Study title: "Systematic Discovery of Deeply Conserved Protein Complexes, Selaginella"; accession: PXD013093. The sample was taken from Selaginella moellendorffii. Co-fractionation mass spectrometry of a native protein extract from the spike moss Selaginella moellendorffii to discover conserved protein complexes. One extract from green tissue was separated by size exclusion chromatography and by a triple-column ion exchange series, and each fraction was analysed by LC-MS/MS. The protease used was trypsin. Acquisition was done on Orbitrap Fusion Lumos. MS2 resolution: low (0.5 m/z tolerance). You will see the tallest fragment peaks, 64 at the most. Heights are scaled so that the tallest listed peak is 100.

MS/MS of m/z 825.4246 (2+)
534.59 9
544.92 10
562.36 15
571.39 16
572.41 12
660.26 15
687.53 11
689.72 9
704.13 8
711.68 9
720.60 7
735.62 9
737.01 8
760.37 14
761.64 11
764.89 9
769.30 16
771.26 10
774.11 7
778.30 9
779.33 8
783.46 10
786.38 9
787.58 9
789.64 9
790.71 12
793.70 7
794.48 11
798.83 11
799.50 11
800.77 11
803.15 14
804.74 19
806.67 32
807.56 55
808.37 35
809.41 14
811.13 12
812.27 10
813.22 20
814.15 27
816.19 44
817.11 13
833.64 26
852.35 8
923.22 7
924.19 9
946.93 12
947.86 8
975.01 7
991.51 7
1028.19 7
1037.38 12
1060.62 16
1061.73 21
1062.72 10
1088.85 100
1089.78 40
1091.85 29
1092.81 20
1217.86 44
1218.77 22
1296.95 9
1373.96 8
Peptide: IYGVEPTESNVLSGGK 35%; else another sequence or form 65%
Peak labels:
761.64	y8
991.51	y10
1088.85	y11
544.92	y11^2
1217.86	y12
1373.96	y14
687.53	y14^2
769.30	y15^2
562.36	b5
760.37	b7
816.19	parent-18^2
1089.78	y11 M+1
1218.77	y12 M+1